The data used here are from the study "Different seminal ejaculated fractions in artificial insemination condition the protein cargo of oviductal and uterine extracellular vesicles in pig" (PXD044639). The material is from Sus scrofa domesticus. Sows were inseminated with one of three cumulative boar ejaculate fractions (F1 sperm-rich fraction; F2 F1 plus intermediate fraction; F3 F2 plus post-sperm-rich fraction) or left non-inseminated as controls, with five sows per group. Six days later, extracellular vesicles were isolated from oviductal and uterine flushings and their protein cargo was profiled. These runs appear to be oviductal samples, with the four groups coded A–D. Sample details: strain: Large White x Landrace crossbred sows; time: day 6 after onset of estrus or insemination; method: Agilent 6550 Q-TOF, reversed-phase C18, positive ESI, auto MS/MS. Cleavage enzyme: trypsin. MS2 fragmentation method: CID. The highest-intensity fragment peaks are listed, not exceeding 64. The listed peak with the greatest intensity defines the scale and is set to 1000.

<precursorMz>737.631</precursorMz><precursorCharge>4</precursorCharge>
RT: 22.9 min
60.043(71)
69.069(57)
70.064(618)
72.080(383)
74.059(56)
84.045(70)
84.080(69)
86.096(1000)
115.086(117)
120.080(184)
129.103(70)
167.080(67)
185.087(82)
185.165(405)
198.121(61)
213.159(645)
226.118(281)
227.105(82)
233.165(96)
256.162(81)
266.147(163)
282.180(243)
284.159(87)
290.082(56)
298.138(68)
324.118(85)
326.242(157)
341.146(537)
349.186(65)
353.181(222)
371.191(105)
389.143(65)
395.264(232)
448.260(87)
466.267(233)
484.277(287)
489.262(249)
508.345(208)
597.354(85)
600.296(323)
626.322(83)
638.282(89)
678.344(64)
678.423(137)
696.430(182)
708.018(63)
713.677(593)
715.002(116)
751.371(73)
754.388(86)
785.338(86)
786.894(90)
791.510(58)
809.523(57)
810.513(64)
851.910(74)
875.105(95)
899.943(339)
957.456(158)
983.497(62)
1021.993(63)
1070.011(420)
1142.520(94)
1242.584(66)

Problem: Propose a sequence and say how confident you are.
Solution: {"VLLPSVSIPQDPEAFLVC(+57.02)EVQHPSGTK": "almost certain, 99%"}

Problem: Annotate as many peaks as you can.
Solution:
- immonium L/I, 86.096
- b2+, 213.159
- immonium P, 70.064
- y19+++, 713.677
- internal PQD, 341.146
- y19++, 1070.011
- a2+, 185.165
- immonium V, 72.080
- y16++, 899.943
- y16+++, 600.296
- internal PSVSI, 484.277
- internal PQ, 226.118
- y5+, 489.262
- immonium F, 120.080
- b7+, 696.430
- internal PSV-H2O, 266.147
- y17++, 957.456
- b3+, 326.242
- b7-H2O+, 678.423
- internal PSVS, 371.191
- y10+, 1142.520
- y14++, 786.894
- internal PSV, 284.159
- y7+, 754.388
- y6+, 626.322
- y13++, 751.371
- immonium S, 60.043
- immonium E-H2O, 84.045
- y1-H2O+, 129.103
- immonium K-NH3, 84.080
- internal PEA, 298.138
- internal PQ-CO, 198.121
- b8-H2O+, 791.510
- b8+, 809.523
- y1++, 74.059
- internal C(+57.02)E, 290.082

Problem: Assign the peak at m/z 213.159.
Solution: The annotation at m/z 213.159 is b2+, which stands for the first 2 residues (VL), charge 1+.

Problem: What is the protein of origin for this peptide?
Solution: Ig mu chain C region (A0A8D0WBN2), residues 258 to 284 (not unique: other genes encoding it, 26).